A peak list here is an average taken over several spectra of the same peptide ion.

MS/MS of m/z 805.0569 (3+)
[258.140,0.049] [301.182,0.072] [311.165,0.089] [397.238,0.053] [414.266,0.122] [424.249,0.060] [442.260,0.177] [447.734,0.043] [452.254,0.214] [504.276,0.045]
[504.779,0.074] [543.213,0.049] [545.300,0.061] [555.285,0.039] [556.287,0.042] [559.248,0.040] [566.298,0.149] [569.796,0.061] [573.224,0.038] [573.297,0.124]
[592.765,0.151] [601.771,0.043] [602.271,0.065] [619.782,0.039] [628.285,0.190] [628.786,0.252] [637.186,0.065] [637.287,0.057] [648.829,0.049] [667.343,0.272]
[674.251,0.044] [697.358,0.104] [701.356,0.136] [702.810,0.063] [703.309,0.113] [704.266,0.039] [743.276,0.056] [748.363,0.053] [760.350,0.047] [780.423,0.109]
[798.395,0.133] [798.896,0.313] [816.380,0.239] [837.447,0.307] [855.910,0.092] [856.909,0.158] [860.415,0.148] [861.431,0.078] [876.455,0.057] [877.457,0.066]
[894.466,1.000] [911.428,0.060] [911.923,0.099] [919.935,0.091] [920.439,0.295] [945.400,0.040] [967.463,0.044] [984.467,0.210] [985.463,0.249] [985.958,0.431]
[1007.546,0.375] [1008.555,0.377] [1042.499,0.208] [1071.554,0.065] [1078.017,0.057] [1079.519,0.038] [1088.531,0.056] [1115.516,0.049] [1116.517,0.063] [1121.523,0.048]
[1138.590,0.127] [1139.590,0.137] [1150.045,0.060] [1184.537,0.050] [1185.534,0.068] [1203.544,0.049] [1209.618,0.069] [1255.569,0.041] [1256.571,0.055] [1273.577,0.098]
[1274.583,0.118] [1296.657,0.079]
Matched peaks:
452.254 y_4
1008.555 y_10
504.779 y_10 2+
1139.590 y_11 +M
798.896 y_16 2+
748.363 y_22 3+
258.140 b_3 +LGS
442.260 b_5 +AL
573.297 b_6 +M
985.463 b_10
1116.517 b_11 +M
1203.544 b_12 +S
1274.583 b_13 +A
877.457 y_9-H2O
911.923 y_18-H2O 2+
311.165 b_4-H2O
424.249 b_5-H2O
555.285 b_6-H2O
967.463 b_10-H2O
1185.534 b_12-H2O
1256.571 b_13-H2O
414.266 a_5
ID: LGSALMQ(deam)DPAMSAMLGGLTN(deam)PAHK (prob. 0.90)
Elemental formula: C102H169N27O34S3
Monoisotopic mass: 2412.1487 Da
Share of listed intensity explained: 27%
Bond coverage: 11 of 23
Order taken from the database: L1-G2, A4-L5, Q7-D8, P9-A10, L15-N20, P21-K24

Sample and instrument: The biological material was derived from Zea mays. Fragmented by CID.